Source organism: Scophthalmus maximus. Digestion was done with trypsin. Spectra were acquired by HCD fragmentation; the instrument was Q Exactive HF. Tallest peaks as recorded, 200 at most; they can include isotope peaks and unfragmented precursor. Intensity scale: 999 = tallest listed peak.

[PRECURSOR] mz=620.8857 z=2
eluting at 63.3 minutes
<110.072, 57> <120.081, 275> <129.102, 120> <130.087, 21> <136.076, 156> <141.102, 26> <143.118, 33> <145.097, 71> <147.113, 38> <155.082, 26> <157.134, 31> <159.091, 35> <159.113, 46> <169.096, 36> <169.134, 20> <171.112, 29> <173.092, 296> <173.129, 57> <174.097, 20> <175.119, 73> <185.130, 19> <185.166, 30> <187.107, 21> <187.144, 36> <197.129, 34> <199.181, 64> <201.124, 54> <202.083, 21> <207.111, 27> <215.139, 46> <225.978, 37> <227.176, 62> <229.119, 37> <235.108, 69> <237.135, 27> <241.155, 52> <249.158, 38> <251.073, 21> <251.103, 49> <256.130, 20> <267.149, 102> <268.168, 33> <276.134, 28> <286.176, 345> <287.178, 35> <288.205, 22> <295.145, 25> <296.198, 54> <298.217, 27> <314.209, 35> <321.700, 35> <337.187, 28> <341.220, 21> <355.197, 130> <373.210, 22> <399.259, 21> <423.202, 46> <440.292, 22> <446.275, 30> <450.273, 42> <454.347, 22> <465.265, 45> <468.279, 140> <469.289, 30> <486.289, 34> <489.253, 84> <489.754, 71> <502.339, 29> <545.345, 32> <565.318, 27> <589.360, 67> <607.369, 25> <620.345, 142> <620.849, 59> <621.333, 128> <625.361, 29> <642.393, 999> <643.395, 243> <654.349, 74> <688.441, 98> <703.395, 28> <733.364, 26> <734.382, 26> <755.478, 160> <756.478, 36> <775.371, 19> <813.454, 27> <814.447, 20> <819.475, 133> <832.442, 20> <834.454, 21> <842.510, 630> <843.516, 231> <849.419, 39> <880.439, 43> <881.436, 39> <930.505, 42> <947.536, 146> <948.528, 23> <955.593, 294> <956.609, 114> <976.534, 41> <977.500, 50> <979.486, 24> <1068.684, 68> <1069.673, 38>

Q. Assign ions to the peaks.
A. y1 +R at 175.119; y2 +L at 288.205; y4 +SA at 446.275; y5 +V at 545.345; y6 +P at 642.393; y6^2 at 321.700; y7 +I at 755.478; y8 +S at 842.510; y9 +L at 955.593; y10 +L at 1068.684; b2 +TA at 173.092; b3 +L at 286.176; b4 +L at 399.259; b5 +S at 486.289; y6-NH3 at 625.361; b2-H2O at 155.082; b3-H2O at 268.168; b5-H2O at 468.279; a2 at 145.097; internal AL-CO at 157.134; internal VS-CO at 159.113; internal VS-H2O at 169.096; internal PV-CO at 169.134; internal LS-CO at 173.129; internal AL at 185.130; internal VS at 187.107; internal PV at 197.129; internal LL-CO at 199.181; internal LS at 201.124; internal LL at 227.176; internal LLS-H2O at 296.198; internal LLS at 314.209; internal PVSA at 355.197; b2 13C at 174.097; b3 13C at 287.178; y6 13C at 643.395; y7 13C at 756.478; y8 13C at 843.516

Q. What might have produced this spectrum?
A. TALLSIPVSALR, probability 99%